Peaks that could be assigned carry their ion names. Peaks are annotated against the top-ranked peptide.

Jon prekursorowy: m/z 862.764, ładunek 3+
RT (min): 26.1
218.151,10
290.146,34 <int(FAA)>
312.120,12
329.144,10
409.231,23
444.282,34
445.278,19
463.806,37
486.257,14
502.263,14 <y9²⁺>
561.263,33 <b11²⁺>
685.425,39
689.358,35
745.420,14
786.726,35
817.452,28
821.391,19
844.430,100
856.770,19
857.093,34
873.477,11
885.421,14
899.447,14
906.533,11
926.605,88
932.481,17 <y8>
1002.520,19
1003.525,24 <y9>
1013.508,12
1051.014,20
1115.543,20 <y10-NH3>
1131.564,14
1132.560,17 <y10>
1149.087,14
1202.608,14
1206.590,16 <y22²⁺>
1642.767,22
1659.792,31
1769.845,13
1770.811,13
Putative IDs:
- SSSNWVGKGFAAVYEAIC[+57.0215]GGEIRK [tentative, 60%]
Observed mass: 2585.270 Da

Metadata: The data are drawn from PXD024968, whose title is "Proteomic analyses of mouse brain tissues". Taxonomy: Mus musculus. Proteins were subjected to digestion with trypsin. MS2 spectra: HCD, acquired on Q Exactive HF.